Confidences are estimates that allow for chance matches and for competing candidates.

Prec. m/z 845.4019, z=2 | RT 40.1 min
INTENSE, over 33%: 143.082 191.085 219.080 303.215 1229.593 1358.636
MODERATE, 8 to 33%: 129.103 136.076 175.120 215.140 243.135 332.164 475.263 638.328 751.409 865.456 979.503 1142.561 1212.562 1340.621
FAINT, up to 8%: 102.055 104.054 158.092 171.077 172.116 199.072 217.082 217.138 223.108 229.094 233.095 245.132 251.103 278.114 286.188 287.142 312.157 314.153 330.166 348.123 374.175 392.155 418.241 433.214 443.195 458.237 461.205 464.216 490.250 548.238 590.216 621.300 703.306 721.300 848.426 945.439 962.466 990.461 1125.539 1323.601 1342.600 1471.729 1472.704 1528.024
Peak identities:
175.120,y1
303.215,y2
418.241,y3
475.263,y4
638.328,y5
751.409,y6
865.456,y7
979.503,y8
490.250,y8++
1142.561,y9
1229.593,y10
1358.636,y11
1471.729,y12
219.080,b2
332.164,b3
461.205,b4
548.238,b5
158.092,y1-NH3
286.188,y2-NH3
458.237,y4-NH3
621.300,y5-NH3
848.426,y7-NH3
962.466,y8-NH3
1125.539,y9-NH3
1212.562,y10-NH3
1340.621,y11-H2O
314.153,b3-H2O
443.195,b4-H2O
191.085,a2
433.214,a4
199.072,internal-ES-H2O
215.140,internal-IE-CO
217.082,internal-ES
217.138,internal-MI-CO
223.108,internal-SY-CO
229.094,internal-NN
233.095,internal-SY-H2O
243.135,internal-IE
245.132,internal-MI
251.103,internal-SY
278.114,internal-YN
312.157,internal-IES-H2O
330.166,internal-IES
374.175,internal-MIE
392.155,internal-YNN
464.216,internal-YGDK
102.055,immonium E
104.054,immonium M
136.076,immonium Y
Proposed peptides:
- SMIESYNNLYGDKR (very strong)
Theoretical neutral mass: 1688.7828 Da
Share of listed intensity explained: 89%
Stretches of unproven order: S1-M2

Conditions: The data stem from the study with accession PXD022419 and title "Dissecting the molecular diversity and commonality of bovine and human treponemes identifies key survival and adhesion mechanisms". The sample was digested using trypsin. The instrument in this experiment was Q Exactive.